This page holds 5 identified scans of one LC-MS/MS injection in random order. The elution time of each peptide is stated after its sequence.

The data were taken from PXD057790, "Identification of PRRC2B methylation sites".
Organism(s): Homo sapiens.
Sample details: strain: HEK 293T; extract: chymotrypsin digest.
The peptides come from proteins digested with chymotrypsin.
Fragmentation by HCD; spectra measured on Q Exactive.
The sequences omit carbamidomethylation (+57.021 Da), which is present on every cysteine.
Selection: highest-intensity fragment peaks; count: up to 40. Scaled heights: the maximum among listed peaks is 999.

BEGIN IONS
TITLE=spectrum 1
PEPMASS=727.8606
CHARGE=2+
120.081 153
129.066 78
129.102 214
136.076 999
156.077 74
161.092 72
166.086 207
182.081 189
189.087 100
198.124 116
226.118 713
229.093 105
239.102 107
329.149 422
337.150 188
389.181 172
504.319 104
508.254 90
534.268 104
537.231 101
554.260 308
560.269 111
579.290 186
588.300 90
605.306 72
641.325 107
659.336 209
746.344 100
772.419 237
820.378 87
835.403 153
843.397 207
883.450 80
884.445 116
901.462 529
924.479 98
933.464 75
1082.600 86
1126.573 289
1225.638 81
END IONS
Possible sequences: {"TSENKVIEPQYF": 0.99}
Fragment ions:
y1 166.086
y2 329.149
y4 554.260
b2 189.087
b5 560.269
b6 659.336
b7 772.419
b8 901.462
b10 1126.573
y4-NH3 537.231
b6-H2O 641.325
b8-H2O 883.450
a2 161.092
int PQ-CO 198.124
int PQ 226.118
int PQY 389.181
immonium F 120.081
immonium Y 136.076
Probably co-isolated: GAQPPQGQAPPPVIPPPNQAGY/3 at m/z 727.71, with b2 129.066, y1 182.081, y2 239.102, b6 579.290, y7 746.344, b9 835.403, y8 843.397, b13 1225.638
Eluted at 41.1 min

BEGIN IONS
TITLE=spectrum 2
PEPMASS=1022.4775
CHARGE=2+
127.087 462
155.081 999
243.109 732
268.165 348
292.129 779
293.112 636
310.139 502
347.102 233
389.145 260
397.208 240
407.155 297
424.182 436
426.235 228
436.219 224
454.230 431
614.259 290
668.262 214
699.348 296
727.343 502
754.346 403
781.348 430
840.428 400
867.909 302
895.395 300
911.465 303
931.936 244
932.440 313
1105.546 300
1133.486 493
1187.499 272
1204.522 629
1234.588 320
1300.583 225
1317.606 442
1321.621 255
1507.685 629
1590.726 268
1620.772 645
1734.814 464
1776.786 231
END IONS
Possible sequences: {"GPLGECIIAGHESGELNQY": 0.99}
Fragment ions:
y2 310.139
y3 424.182
y10 1133.486
y11 1204.522
y12 1317.606
y14 1590.726
y16 1776.786
b2 155.081
b3 268.165
b5 454.230
b6 614.259
b7 727.343
b8 840.428
b9 911.465
b11 1105.546
b12 1234.588
b13 1321.621
b15 1507.685
b15++ 754.346
b16 1620.772
b17 1734.814
b17++ 867.909
b18++ 931.936
y2-H2O 292.129
y2-NH3 293.112
y3-NH3 407.155
y11-NH3 1187.499
y12-NH3 1300.583
b5-H2O 436.219
a2 127.087
a5 426.235
a7 699.348
int NQ 243.109
int GEC 347.102
int PLGE 397.208
b18++ 13C 932.440
Eluted at 44.2 min

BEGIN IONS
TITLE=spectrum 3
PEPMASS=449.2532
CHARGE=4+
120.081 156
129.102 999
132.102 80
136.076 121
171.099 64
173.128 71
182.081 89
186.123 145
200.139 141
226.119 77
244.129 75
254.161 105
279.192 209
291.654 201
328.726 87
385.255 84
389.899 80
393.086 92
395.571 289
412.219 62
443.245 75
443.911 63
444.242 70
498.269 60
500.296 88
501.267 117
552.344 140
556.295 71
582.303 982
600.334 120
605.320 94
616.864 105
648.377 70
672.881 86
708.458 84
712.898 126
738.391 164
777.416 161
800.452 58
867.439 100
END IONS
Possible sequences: {"GKAKSIVDKEGVPRFY": 0.99}
Fragment ions:
y1 182.081
y4 582.303
y4++ 291.654
y6 738.391
y7 867.439
y8++ 498.269
y10++ 605.320
b2 186.123
b4 385.255
b3-H2O++ 120.081
int VPRF 500.296
immonium Y 136.076
Eluted at 68.3 min

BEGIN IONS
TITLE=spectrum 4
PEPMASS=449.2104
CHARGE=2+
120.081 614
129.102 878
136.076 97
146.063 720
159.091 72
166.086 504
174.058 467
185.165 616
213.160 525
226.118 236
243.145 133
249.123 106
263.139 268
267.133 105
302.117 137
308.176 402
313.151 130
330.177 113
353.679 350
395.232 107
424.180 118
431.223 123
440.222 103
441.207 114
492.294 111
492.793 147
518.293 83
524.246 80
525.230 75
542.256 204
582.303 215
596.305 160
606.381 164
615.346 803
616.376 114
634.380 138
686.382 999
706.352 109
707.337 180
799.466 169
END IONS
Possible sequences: {"(+42.01)-MQSNKTF": 0.99}
Fragment ions:
y1 166.086
y2 267.133
y3 395.232
y5 596.305
b1 174.058
b2 302.117
y2-H2O 249.123
y6-H2O 706.352
y6-NH3 707.337
y6-H2O++ 353.679
a1 146.063
int SNK 330.177
int SNKT 431.223
immonium F 120.081
Eluted at 33.4 min

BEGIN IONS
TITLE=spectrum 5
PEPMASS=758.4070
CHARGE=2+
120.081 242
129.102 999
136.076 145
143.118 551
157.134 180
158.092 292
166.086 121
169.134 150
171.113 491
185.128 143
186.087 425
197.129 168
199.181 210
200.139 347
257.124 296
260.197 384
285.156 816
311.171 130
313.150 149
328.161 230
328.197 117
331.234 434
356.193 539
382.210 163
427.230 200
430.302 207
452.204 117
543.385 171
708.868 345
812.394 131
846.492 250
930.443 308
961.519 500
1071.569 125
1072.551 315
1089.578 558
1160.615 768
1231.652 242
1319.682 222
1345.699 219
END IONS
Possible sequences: {"AVNAAQDSTDLVAKL": 0.99}
Fragment ions:
y2 260.197
y3 331.234
y4 430.302
y5 543.385
y8 846.492
y9 961.519
y10 1089.578
y11 1160.615
y12 1231.652
y13 1345.699
b2 171.113
b3 285.156
b4 356.193
b5 427.230
y10-H2O 1071.569
y10-NH3 1072.551
a2 143.118
a4 328.197
int NA-CO 158.092
int NA 186.087
int AK 200.139
int NAA 257.124
Eluted at 44.4 min